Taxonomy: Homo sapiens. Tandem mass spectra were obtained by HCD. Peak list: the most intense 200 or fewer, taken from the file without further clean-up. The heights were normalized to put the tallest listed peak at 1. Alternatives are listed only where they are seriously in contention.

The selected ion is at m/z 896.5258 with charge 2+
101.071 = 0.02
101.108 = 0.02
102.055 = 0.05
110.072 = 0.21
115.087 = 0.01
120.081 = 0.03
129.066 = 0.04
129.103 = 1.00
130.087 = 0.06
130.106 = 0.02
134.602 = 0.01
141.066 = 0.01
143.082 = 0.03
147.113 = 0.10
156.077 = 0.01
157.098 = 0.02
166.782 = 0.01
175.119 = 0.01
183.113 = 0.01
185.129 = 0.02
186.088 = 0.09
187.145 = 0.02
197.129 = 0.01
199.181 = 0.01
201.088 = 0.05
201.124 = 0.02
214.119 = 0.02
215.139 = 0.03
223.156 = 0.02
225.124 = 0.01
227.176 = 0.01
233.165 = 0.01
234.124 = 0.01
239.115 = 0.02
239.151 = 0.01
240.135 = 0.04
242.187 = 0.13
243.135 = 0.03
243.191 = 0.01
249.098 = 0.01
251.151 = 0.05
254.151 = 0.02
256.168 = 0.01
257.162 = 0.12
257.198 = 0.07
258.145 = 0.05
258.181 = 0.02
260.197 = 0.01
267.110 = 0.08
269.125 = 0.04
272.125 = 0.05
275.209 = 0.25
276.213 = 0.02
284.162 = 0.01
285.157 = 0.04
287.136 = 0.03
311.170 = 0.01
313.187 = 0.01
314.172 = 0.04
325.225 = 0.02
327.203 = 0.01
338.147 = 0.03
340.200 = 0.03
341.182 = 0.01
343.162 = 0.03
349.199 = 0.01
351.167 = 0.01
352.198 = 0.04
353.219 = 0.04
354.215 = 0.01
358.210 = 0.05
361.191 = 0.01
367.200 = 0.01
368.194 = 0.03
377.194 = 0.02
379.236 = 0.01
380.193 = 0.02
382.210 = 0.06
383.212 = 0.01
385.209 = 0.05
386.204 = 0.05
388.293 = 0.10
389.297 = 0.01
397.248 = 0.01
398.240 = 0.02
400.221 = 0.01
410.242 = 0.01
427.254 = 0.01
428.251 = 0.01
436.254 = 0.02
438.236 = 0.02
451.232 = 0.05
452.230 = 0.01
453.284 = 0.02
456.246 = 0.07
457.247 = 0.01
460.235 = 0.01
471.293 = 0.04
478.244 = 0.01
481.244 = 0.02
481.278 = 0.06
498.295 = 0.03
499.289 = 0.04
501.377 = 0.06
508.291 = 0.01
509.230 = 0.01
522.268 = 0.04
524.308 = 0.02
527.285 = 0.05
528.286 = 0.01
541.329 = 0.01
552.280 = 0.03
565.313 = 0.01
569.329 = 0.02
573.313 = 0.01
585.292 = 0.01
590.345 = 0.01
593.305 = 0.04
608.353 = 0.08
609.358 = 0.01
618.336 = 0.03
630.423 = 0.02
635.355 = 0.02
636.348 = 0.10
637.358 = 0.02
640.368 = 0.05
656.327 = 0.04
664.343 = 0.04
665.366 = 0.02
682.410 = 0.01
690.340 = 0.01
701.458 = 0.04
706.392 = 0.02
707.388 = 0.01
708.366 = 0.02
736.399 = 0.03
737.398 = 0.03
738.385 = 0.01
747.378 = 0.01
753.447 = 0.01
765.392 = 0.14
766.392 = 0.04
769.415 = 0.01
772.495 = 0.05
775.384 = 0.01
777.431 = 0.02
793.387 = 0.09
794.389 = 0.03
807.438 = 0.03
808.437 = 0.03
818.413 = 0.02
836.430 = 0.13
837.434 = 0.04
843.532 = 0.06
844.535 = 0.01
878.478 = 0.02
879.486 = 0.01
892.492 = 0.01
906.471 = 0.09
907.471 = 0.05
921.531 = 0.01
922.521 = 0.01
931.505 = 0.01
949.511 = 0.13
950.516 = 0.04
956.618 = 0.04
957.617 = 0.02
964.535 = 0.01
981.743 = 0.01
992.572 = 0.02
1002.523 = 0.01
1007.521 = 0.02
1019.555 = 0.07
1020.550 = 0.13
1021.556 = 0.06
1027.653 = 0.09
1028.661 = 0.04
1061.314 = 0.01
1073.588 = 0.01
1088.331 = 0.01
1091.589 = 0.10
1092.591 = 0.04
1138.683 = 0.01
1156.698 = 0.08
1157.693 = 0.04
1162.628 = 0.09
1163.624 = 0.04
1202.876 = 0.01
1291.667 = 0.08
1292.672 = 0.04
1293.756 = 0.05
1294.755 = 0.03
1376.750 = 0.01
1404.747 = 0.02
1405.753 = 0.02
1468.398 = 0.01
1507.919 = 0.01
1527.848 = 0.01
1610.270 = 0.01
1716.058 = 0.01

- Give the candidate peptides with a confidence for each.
  GAGVTLHEALAAAELLKK (prob. 0.99)

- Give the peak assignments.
  a2 = 101.071, Imm-K = 101.108, Imm-E = 102.055, Imm-H = 110.072, internal AA-CO = 115.087, b2 = 129.066, y1-H2O = 129.103, y1-NH3 = 130.087, y1-H2O M+1 = 130.106, internal AA = 143.082, y1 = 147.113, internal GV = 157.098, internal VT-H2O = 183.113, internal AL = 185.129, b3 = 186.088, internal TL-CO = 187.145, internal TL-H2O = 197.129, internal LL-CO = 199.181, internal EA = 201.088, internal VT = 201.124, internal AAA = 214.119, internal TL = 215.139, internal LH-CO = 223.156, internal EL-H2O = 225.124, internal LL = 227.176, internal HE-CO = 239.115, internal GVT-H2O = 240.135, internal LK = 242.187, internal EL = 243.135, internal LK M+1 = 243.191, internal HE-H2O = 249.098, internal LH = 251.151, internal ALA = 256.168, a4 = 257.162, y2-H2O = 257.198, internal GVT = 258.145, y2-NH3 = 258.181, internal HE = 267.110, internal AAE = 272.125, y2 = 275.209, y2 M+1 = 276.213, b4 = 285.157, internal EAL = 314.172, internal ALAA = 327.203, internal HEA = 338.147, internal AAAE = 343.162, internal TLH = 352.198, a5 = 358.210, b5-H2O = 368.194, internal LHE = 380.193, internal EALA = 385.209, b5 = 386.204, y3 = 388.293, y3 M+1 = 389.297, internal AELL = 427.254, internal LHEA = 451.232, a6 = 471.293, internal TLHE = 481.244, b6-H2O = 481.278, b6 = 499.289, y4 = 501.377, a7 = 608.353, a7 M+1 = 609.358, b7-H2O = 618.336, y5 = 630.423, b7 = 636.348, y6 = 701.458, a8 = 737.398, b8-H2O = 747.378, b8 = 765.392, b8 M+1 = 766.392, y7 = 772.495, a9 = 808.437, b9-H2O = 818.413, b9 = 836.430, b9 M+1 = 837.434, y8 = 843.532, y8 M+1 = 844.535, b10-H2O = 931.505, b10 = 949.511, b10 M+1 = 950.516, y9 = 956.618, y9 M+1 = 957.617, b11 = 1020.550, b11 M+1 = 1021.556, y10 = 1027.653, y10 M+1 = 1028.661, b12 = 1091.589, b12 M+1 = 1092.591, y11-H2O = 1138.683, y11 = 1156.698, y11 M+1 = 1157.693, b13 = 1162.628, b13 M+1 = 1163.624, b14 = 1291.667, b14 M+1 = 1292.672, y12 = 1293.756, y12 M+1 = 1294.755, a15 = 1376.750, b15 = 1404.747, b15 M+1 = 1405.753

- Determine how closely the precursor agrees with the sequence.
  The calculated m/z is 896.5200, so the error is +6.5 ppm.